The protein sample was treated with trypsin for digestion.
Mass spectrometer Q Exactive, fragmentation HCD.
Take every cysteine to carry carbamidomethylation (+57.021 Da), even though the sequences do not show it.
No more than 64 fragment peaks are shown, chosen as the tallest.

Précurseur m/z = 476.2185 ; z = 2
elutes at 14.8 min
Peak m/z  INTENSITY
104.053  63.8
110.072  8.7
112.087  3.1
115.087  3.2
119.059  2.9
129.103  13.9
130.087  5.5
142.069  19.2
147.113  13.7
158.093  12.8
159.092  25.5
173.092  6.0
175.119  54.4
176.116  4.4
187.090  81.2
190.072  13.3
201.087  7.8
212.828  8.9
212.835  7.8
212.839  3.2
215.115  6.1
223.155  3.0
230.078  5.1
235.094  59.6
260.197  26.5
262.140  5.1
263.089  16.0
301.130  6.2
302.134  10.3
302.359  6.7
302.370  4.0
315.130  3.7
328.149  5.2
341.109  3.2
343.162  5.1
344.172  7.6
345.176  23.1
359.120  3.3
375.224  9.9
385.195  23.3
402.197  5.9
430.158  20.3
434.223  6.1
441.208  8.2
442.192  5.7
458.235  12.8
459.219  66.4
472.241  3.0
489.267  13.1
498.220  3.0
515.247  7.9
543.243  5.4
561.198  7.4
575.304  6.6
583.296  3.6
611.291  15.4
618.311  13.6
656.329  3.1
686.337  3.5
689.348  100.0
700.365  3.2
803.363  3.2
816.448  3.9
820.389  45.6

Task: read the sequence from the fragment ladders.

The precursor, m/z 476.2185 with charge state 2+, has neutral mass 950.422 Da.

y series from the C-terminal end, starting value H2O + H+ (19.018):
y1 147.113: +128.095 = K
y2 260.197: +113.084 = L/I
y3 375.224: +115.027 = D
y4 489.267: +114.043 = N
y5 618.311: +129.044 = E
y6 689.348: +71.037 = A
y7 820.389: +131.041 = M
Going from the last y ion to the whole peptide (MH+): 131.04 = M

The spectrum is assigned to MMAENDLK, calculated mass 950.420 Da. The mass differences alone cannot distinguish L from I.

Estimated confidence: 99%
What each peak is: M immonium = 104.053, y(1)-18 = 129.103, y(1)-17 = 130.087, y(1) = 147.113, int AE-28 = 173.092, int AE = 201.087, int ND = 230.078, a(2) = 235.094, y(2) = 260.197, b(2) = 263.089, int AEN = 315.130, int END-18 = 341.109, int NDL = 343.162, y(6)(2+) = 345.176, int END = 359.120, y(3) = 375.224, int AEND = 430.158, y(4)-17 = 472.241, y(4) = 489.267, y(5) = 618.311, y(6) = 689.348, y(7)-17 = 803.363, y(7) = 820.389